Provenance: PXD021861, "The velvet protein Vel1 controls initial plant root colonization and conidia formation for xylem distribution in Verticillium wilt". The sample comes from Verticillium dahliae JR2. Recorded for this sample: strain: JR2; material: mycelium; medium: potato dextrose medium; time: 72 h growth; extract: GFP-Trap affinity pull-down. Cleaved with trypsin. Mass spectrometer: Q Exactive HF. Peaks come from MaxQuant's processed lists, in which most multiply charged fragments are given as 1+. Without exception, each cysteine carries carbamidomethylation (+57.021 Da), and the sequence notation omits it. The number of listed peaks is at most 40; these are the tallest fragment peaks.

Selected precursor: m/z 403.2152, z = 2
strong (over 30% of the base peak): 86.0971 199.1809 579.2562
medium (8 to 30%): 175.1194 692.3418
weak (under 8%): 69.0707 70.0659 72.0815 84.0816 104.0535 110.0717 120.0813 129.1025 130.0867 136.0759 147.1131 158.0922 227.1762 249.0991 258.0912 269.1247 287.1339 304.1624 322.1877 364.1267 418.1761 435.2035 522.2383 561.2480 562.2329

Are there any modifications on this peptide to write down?
No, nothing to report.

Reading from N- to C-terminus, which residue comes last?
Arginine, symbol R.

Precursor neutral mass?
804.416 Da, i.e. (m/z − 1.00728) × 2.

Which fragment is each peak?
y1: 175.1194
y2: 304.1624
y3: 435.2035
y4: 522.2383
y5: 579.2562
y6: 692.3418
b2: 227.1762
y1-17: 158.0922
y2-17: 287.1339
y3-17: 418.1761
y5-18: 561.2480
y5-17: 562.2329
a2: 199.1809
Imm-L/I: 86.0971
Imm-M: 104.0535

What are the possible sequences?
ILGSMER (prob. 99%)

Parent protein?
Multiprotein-bridging factor 1 (BJF96_g9298, A0A2J8BRL2), residues 125 to 131.

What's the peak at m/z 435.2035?
m/z 435.2035 is labelled y3, which refers to the last 3 residues (MER), charge 1+.

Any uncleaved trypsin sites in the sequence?
Zero missed sites.

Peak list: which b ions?
b2.